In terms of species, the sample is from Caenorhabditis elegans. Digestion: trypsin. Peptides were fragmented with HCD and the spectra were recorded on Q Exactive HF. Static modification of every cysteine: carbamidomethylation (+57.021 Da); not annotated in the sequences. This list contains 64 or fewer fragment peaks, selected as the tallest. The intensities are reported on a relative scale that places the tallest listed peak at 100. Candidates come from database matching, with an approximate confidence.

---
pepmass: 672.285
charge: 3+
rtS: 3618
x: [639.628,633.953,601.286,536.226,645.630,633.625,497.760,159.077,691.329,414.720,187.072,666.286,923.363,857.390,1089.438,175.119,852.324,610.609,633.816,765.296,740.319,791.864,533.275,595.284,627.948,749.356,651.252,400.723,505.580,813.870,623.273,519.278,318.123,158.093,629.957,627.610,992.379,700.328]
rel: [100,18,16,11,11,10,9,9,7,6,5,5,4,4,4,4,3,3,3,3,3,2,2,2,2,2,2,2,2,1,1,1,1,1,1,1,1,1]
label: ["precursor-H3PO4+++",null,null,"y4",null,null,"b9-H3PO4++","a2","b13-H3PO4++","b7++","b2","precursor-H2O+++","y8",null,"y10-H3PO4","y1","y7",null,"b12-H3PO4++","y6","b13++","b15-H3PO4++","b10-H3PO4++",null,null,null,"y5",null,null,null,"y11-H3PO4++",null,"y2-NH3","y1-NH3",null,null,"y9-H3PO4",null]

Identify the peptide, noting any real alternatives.
DASELRRPS[Phospho]ASNDSNCR
Assignment confidence: very high

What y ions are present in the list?
y1, y4, y5, y6, y7 and y8.

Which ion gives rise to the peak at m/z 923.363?
m/z 923.363 = y8; the last 8 residues (ASNDSNCR), charge 1+.